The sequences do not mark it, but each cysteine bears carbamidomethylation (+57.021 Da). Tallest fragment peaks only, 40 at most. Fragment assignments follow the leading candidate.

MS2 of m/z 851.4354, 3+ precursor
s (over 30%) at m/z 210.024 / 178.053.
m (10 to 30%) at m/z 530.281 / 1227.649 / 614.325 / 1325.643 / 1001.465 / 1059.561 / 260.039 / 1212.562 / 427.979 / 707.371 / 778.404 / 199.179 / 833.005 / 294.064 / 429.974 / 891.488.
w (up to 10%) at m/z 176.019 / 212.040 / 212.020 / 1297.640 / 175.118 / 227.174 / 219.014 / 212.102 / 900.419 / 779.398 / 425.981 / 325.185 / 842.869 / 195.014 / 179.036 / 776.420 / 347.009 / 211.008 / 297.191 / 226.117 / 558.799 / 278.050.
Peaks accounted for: 530.281 (y9++) | 1227.649 (y11) | 614.325 (y11++) | 1325.643 (b15) | 1001.465 (b11) | 1059.561 (y9) | 1212.562 (b14) | 175.118 (y1) | 212.102 (internal PGG) | 900.419 (b10) | 325.185 (internal PGGL) | 776.420 (y15++)
Suggested sequence: (ac)-SAGSERGAAATPGGLPAPCASKVELR (tentative, 60%)

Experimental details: Species in the dataset: Homo sapiens and Mus musculus. The peptides come from proteins digested with trypsin. Data acquired on Q Exactive.